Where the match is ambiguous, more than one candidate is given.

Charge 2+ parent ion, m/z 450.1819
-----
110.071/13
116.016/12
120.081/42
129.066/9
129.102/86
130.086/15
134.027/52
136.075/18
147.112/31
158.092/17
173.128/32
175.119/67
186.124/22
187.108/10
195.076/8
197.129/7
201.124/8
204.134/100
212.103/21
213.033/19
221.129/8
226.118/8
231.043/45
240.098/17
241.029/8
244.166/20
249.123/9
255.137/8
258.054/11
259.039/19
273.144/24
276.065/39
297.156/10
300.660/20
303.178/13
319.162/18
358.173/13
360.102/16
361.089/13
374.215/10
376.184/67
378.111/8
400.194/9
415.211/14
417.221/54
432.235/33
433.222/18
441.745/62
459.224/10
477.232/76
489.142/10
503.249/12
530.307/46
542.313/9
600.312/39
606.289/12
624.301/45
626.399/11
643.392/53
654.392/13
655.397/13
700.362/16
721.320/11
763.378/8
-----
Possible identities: {"C[Carboxymethyl]NFTGDGK": "99%"}
Precursor mass error: +0.2 ppm
Matched intensity: 43%
Cleavages seen: 6 of 7
Protein: Arpin (ARPIN, Q7Z6K5)
Protein positions: 183-190
Precursor neutral mass: 898.349 Da
Stretches of unproven order: C1-N2
Annotation: 120.081 -> imm F, 129.102 -> y1-H2O, 130.086 -> y1-NH3, 134.027 -> a1, 147.112 -> y1, 186.124 -> y2-H2O, 187.108 -> y2-NH3, 204.134 -> y2, 258.054 -> b2-H2O, 259.039 -> b2-NH3, 276.065 -> b2, 319.162 -> y3, 358.173 -> y4-H2O, 376.184 -> y4, 459.224 -> y5-H2O, 477.232 -> y5, 606.289 -> y6-H2O, 624.301 -> y6, 721.320 -> y7-NH3

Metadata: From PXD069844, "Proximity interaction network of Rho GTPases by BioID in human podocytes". Source species: Homo sapiens. BioID proximity labelling in immortalized human podocytes with BirA-tagged RhoA, Rac1 and Cdc42 baits. Baits cover wild-type, nucleotide-free and constitutively active forms to map interactors of each nucleotide state. Conditions of this sample: material: immortalized podocytes, streptavidin pulldown; treatment: BioID bait Rac1; genotype: wild type. Enzymatic digestion was performed using trypsin. Acquisition instrument: Orbitrap Fusion.